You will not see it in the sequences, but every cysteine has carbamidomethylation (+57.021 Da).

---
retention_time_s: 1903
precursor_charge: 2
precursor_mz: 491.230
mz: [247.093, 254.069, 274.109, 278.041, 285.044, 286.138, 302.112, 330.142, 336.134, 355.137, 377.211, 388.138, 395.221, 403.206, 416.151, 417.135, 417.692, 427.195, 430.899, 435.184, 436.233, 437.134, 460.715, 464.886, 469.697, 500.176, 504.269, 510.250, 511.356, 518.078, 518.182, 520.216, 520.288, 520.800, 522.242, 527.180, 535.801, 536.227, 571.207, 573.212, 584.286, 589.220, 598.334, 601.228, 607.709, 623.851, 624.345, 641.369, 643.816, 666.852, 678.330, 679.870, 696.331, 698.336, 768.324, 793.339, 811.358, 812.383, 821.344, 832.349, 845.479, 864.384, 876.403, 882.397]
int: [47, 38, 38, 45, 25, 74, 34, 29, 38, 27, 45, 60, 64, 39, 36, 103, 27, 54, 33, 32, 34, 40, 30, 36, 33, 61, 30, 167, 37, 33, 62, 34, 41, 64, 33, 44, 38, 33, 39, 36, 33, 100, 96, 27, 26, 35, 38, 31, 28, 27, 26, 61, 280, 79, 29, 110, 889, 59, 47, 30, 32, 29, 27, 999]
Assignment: VADWDTFK
Match confidence: near certain, 98%
Next best: none
Mods: none
Share of listed intensity explained: 53%
Cleavages seen: 4 of 7
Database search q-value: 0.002
Neutral mass: 980.445 Da
Order not shown by the fragments: D5-K8
Marked peaks: 286.138 (b3); 302.112 (DW internal); 417.135 (DWD internal); 510.250 (y4); 518.182 (DWDT internal); 696.331 (y5); 811.358 (y6); 864.384 (y7-H2O); 882.397 (y7)

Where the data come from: The digestion used trypsin.